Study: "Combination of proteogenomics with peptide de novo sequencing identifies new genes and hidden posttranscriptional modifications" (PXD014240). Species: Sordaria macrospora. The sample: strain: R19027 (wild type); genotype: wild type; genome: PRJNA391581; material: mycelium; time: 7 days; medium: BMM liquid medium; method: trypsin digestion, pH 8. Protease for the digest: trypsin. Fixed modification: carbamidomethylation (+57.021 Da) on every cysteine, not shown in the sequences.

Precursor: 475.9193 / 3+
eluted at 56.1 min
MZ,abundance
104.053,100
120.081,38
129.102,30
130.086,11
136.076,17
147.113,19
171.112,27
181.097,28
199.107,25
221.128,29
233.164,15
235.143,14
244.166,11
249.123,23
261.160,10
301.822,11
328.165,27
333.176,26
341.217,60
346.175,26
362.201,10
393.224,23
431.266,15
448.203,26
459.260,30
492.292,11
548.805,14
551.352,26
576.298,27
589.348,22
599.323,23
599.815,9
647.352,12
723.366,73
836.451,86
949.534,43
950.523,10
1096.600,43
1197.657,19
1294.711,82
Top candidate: MPTFIIFKDGEK
P(correct): 99%
Modified residues: none; Calculated monoisotopic mass: 1424.7374 Da; Bonds covered: 10 of 11; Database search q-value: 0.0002; Neutral mass: 1424.736 Da; Peptide ends: one end was not made by the enzyme; Order not shown by the fragments: G10-E11
Fragment ions:
* 104.053 = M immonium
* 836.451 = y7
* 1294.711 = y11
* 723.366 = y6
* 949.534 = y8
* 1096.600 = y9
* 120.081 = F immonium
* 459.260 = int(PTFI)
* 129.102 = y1-H2O
* 221.128 = int(TF-CO)
* 181.097 = int(PT-H2O)
* 576.298 = y5
* 171.112 = int(PT-CO)
* 328.165 = int(PTF-H2O)
* 346.175 = int(PTF)
* 333.176 = y3
* 448.203 = y4
* 199.107 = int(PT)
* 249.123 = int(TF)
* 599.323 = y10 2+
* 147.113 = y1
* 1197.657 = y10
* 233.164 = int(FI-CO)
* 548.805 = y9 2+
* 130.086 = y1-NH3
* 261.160 = int(FI)